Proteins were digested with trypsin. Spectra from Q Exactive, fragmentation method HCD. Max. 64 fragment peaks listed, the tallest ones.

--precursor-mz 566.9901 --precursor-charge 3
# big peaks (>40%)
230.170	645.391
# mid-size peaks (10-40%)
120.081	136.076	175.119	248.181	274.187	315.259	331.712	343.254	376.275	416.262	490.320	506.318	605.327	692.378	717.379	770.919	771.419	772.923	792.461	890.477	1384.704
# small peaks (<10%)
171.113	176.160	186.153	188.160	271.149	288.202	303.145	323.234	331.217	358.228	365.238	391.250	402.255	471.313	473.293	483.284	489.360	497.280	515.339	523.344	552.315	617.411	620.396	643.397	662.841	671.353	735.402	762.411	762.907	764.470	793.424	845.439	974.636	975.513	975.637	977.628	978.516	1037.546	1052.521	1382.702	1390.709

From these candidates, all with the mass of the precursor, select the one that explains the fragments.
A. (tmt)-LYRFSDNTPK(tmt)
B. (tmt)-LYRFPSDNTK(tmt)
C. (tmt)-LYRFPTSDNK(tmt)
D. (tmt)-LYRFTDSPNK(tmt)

C, sequence (tmt)-LYRFPTSDNK(tmt). Series b and y, matched ions: 6 for A, 8 for B, 10 for C and 8 for D.

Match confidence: 99%
Annotated peaks: immonium F (120.08), immonium Y (136.08), intact tag (230.17), a1 (315.26), b3++ (331.71), b1 (343.25), y1 (376.28), y2-NH3 (473.29), y2 (490.32), b2 (506.32), b8++ (605.33), b3-NH3 (645.39), y4 (692.38), b4-NH3 (792.46), y5 (793.42), y6 (890.48), y7 (1037.55)